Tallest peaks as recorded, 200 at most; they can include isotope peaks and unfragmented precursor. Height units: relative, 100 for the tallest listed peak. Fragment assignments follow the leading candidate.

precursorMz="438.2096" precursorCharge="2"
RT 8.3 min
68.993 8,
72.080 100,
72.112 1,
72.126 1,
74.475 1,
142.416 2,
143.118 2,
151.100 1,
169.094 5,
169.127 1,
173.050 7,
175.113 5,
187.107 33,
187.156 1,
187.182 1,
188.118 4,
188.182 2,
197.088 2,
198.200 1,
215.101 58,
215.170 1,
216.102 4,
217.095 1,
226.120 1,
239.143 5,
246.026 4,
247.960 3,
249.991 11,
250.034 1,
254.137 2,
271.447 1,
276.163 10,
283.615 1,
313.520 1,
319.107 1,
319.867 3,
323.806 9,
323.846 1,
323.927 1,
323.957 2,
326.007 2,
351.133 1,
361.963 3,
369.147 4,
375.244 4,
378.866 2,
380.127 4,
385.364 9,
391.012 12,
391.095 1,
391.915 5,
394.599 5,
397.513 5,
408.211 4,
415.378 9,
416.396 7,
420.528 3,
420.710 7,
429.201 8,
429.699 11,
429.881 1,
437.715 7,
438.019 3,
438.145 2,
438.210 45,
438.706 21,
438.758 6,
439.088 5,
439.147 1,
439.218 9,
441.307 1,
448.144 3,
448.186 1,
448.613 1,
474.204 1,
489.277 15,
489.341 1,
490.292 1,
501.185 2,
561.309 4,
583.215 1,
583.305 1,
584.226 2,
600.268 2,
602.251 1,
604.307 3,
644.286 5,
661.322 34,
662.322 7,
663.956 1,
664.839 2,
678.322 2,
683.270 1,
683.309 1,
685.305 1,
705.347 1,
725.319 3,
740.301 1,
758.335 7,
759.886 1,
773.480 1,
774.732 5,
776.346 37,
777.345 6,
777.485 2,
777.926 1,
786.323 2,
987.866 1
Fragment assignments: 276.163 [y2]; 489.277 [y4]; 604.307 [y5]; 661.322 [y6]; 776.346 [y7]; 215.101 [b2]; 501.185 [b5]; 600.268 [b6]; 644.286 [y6-NH3]; 758.335 [y7-H2O]; 197.088 [b2-H2O]; 369.147 [b4-H2O]; 683.309 [b7-H2O]; 187.107 [a2]; 429.201 [parent-H2O²⁺]; 429.699 [parent-NH3²⁺]; 438.210 [parent²⁺]; 72.080 [Imm-V]; 216.102 [b2+i]; 662.322 [y6+i]; 777.345 [y7+i]
ID: VDGDNVTR (fairly confident)
Modified residues: none; Formula: C34H58N12O15; Calculated monoisotopic mass: 874.4145 Da; Precursor mass error: -11.2 ppm; Matched intensity: 60%; Bonds covered: 6 of 7; Observed mass: 874.405 Da

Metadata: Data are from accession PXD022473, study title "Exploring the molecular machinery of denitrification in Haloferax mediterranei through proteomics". Source species: Haloferax mediterranei ATCC 33500. Sample conditions: strain: R-4 (ATCC 33500); material: membrane fraction (detergent micelles); genotype: wild type; treatment: anaerobic with 50 mM nitrate (denitrifying); time: 6 days anaerobic incubation; medium: 20% salt water with 0.5% yeast extract; extract: Triton X-100 solubilised membrane proteins; method: reversed-phase peptide LC, positive ESI QTOF, Auto MS/MS. Digested with trypsin. Which fragmentation method? CID.